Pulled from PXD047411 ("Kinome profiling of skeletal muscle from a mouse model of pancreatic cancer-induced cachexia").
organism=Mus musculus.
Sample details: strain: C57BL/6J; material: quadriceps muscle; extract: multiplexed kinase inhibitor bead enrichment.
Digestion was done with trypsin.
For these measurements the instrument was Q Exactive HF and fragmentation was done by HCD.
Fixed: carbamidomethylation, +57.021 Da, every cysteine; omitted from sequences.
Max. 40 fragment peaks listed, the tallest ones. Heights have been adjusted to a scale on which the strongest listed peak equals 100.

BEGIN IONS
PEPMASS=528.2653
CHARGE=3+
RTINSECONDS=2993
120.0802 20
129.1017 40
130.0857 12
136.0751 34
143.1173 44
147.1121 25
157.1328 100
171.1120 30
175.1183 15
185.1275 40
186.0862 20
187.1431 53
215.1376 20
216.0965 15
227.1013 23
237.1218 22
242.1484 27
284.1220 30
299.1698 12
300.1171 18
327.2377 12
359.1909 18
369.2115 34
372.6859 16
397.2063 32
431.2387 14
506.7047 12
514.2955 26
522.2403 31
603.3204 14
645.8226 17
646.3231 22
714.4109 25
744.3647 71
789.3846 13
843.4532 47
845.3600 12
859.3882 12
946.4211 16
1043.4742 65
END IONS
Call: LAGIGQPSDPSEHFK
Match probability: 99%
Modified residues: none | Molecular formula: C70H107N19O23 | Calculated monoisotopic mass: 1581.7787 Da | Precursor error: -2.9 ppm | Protein's organism: Mus musculus | Termini: one end was not made by the enzyme | Residues the ladder does not order: L1-A2, I4-Q6, P10-E12, H13-F14
Peak annotations: {"120.08": "immonium F", "129.10": "y1-H2O", "130.09": "y1-NH3", "143.12": "internal-GI-CO", "147.11": "y1", "157.13": "a2", "171.11": "internal-GI", "185.13": "b2", "186.09": "internal-GQ", "242.15": "b3", "299.17": "internal-IGQ", "300.12": "internal-PSD", "372.69": "y6++", "431.24": "y3", "522.24": "y9++", "744.36": "y6", "859.39": "y7", "946.42": "y8", "1043.47": "y9"}